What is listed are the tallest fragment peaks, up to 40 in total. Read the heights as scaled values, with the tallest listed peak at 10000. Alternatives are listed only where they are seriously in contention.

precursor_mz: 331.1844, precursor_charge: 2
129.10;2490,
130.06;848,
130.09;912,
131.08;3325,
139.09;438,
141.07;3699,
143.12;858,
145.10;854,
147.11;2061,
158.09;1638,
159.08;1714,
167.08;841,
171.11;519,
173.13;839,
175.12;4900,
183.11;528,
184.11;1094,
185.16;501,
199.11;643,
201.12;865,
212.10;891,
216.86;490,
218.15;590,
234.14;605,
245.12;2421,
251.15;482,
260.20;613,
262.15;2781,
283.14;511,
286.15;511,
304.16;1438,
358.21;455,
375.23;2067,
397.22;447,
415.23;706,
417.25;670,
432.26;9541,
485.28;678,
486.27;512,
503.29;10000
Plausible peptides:
- GTAGLSR (0.99)
Formula: C26H48N10O10 | Calculated mass: 660.3555 Da | Precursor error: -1.9 ppm | Share of listed intensity explained: 74% | Bond coverage: 5 of 6 | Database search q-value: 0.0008 | Protein's organism: Mus musculus
Fragment matches:
- y5+, 503.29
- y4+, 432.26
- y1+, 175.12
- b2-H2O+, 141.07
- a2+, 131.08
- y2+, 262.15
- y2-NH3+, 245.12
- y3+, 375.23
- b2+, 159.08
- y1-NH3+, 158.09
- b3-H2O+, 212.10
- LS internal, 201.12
- GL-CO internal, 143.12
- LS-CO internal, 173.13
- y4-NH3+, 415.23
- y5-H2O+, 485.28
- LS-H2O internal, 183.11
- GL internal, 171.11
- y5-NH3+, 486.27
- y3-NH3+, 358.21

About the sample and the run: Sampled organism(s): Mus musculus. Recorded for this sample: material: prostate; treatment: untreated; time: 8 weeks. The peptides come from proteins digested with trypsin. Spectra were recorded on Q Exactive using HCD fragmentation.